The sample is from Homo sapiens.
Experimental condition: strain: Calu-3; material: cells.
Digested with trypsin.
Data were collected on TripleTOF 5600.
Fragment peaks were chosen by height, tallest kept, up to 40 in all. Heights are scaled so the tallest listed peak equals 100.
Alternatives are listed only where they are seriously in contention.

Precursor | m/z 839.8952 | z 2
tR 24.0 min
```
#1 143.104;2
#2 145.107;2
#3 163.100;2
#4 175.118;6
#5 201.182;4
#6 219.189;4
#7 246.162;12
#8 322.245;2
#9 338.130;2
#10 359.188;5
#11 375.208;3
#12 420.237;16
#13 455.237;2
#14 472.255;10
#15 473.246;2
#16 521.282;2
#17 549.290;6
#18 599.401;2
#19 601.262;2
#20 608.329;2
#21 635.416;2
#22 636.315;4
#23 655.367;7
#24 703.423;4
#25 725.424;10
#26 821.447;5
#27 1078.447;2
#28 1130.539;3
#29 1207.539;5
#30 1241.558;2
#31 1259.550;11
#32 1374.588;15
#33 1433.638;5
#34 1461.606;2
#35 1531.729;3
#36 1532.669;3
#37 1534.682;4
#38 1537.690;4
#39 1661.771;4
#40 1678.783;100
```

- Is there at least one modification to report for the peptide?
  Yes, the peptide has an iTRAQ 8-plex tag on the N-terminus.

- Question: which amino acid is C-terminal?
  R, arginine.

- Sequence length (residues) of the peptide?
  12 residues long.

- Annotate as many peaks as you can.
  175.118 y1 +R | 472.255 y4 +PEA | 1259.550 y11 | 420.237 b1 +[+304.2054]-D | 549.290 b2 +E | 636.315 b3 +S | 1207.539 b8 | 1433.638 b10 +PE | 1241.558 y11-H2O | 521.282 a2 | 608.329 a3 | 1678.783 precursor

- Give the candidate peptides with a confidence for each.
  [+304.2054]-DESANQEEPEAR
Reliability: very strong

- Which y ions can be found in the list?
  y1, y4 and y11.